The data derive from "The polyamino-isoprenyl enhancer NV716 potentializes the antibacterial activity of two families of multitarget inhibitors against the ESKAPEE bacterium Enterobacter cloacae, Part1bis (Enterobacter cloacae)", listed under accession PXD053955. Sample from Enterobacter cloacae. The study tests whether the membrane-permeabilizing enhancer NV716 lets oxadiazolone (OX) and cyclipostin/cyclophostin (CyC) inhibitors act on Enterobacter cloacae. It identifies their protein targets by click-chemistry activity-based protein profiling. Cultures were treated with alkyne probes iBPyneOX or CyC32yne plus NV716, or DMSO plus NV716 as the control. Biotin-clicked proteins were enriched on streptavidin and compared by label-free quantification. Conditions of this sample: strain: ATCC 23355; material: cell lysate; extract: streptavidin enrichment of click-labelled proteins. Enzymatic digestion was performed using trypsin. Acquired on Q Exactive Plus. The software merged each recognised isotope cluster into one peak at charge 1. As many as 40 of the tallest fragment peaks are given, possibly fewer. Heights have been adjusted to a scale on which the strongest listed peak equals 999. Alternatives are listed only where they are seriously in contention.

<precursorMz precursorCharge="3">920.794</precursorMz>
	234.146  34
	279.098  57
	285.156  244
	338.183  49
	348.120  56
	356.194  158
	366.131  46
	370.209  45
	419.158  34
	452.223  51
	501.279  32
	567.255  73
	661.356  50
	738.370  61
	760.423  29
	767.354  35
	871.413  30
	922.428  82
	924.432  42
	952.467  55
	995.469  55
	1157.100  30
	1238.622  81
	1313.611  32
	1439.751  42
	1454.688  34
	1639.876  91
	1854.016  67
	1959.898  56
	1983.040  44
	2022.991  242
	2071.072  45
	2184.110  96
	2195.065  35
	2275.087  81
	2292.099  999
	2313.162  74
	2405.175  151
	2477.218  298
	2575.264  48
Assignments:
234.146	y2 +SK
661.356	y6
760.423	y7 +V
2022.991	y17
2195.065	y19 +GD
2292.099	y20 +P
2405.175	y21 +L
1238.622	y22²⁺ +A
2575.264	y23 +V
285.156	b3 +NAV
356.194	b4 +A
738.370	b8
2275.087	y20-NH3
338.183	b4-H2O
Peptide call: NAVALPGDVRDETFC(+57.02)QNLVEQAVSK (probable, 90%)
Mods: carbamidomethylation on C15
Chemical formula: C117H190N34O41S
Backbone bonds with an ion: 9 of 24
Protein match: Uncharacterized oxidoreductase YghA (HWQ14_09355, A0A7H8UE86)
Residues: 101-125